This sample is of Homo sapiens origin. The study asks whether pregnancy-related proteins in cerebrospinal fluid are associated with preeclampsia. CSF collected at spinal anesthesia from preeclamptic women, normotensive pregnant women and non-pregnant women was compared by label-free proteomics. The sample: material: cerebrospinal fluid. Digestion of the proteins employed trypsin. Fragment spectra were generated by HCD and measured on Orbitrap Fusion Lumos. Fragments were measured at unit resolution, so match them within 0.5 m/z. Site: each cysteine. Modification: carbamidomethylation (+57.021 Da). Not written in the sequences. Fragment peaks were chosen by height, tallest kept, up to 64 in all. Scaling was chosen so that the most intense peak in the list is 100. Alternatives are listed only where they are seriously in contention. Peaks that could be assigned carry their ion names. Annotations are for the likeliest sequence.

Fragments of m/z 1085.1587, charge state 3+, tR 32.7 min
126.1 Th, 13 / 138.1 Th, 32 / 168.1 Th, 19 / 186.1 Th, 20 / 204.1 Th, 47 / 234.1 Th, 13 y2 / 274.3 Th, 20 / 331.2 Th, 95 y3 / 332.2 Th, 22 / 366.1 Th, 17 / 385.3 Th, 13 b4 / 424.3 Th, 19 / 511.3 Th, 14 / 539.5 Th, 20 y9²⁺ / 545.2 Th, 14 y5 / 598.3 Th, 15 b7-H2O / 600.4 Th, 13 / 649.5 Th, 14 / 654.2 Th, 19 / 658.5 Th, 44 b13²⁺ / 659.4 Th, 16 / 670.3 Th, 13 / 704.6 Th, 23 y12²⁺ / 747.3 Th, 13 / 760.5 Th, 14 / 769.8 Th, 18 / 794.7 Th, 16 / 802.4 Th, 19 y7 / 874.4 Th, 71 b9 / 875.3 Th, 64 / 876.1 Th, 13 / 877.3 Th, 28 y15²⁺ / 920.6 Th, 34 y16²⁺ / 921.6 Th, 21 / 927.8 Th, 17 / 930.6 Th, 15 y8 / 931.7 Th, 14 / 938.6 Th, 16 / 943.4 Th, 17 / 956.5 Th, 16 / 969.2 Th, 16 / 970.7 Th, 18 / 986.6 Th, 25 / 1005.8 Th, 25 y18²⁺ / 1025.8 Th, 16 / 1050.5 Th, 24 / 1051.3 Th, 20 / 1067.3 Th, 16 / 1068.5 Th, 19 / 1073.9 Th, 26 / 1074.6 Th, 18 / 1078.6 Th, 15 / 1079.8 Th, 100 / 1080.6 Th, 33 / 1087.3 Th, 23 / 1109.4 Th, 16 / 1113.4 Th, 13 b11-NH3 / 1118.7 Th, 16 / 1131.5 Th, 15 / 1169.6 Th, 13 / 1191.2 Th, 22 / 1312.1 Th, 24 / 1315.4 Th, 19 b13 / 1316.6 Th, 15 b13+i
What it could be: {"(-17.03)-QADSGSSEEKQNAVSSEETNDFKQETLPSK": 0.99}
Calculated monoisotopic mass: 3252.4542 Da; Cleavages seen: 13 of 29; Protein match: Isoform 3 of Osteopontin (SPP1, P10451-3); Precursor neutral mass: 3252.454 Da